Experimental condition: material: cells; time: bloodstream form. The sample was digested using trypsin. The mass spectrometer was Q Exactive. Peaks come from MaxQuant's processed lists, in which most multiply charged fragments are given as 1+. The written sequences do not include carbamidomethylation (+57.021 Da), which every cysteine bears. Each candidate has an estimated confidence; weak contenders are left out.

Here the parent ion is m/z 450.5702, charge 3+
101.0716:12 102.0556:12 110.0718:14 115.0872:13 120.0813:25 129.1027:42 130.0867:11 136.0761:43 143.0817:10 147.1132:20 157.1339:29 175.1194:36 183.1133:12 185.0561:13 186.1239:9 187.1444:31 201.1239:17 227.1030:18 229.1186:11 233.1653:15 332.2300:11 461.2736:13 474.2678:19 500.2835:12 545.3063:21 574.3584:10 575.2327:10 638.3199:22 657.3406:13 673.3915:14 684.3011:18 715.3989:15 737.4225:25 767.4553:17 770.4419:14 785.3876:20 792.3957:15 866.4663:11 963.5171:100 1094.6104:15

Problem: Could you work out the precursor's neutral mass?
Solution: Neutral mass: 1348.689 Da; formula: (m/z − 1.00728) × 3.

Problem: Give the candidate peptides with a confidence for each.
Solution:
1. LDSAPEYIEGKK, very strong

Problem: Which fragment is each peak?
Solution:
102.06	E immonium
129.10	y1-H2O
130.09	y1-NH3
136.08	Y immonium
147.11	y1
201.12	a2
229.12	b2
332.23	y3
461.27	y4
574.36	y5
737.42	y6
866.47	y7
963.52	y8